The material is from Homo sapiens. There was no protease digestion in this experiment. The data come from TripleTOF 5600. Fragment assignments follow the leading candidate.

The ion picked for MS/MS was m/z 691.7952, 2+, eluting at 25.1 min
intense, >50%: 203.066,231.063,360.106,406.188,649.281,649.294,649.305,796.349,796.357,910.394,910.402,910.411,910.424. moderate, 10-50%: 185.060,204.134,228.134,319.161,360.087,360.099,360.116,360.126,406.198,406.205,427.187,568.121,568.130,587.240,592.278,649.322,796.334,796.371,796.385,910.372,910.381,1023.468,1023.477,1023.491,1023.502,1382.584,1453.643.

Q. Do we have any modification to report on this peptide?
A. None to report.

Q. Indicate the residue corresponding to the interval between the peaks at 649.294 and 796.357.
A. The spacing of 147.063 matches phenylalanine (F), whose residue mass is 147.068.

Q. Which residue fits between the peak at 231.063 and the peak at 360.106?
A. Taking the difference yields 129.043, in agreement with glutamate (E), residue mass 129.043.

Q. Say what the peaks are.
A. 203.066: a2, 204.134: y2, 231.063: b2, 319.161: y3, 360.106: b3, 406.198: y4, 587.240: b5, 592.278: y5, 649.294: y6, 796.357: y7, 910.402: y8, 1023.491: y9, 1382.584: precursor

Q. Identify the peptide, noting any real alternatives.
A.
* DDELNFGWSDGK, 0.99

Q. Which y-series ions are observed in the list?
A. y2, y3, y4, y5, y6, y7, y8 and y9.

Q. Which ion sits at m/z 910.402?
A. The peak at m/z 910.402 is the ion y8, which here means the last 8 residues (NFGWSDGK), charge 1+.

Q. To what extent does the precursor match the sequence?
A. The expected m/z is 691.7966, making the error -2.0 ppm.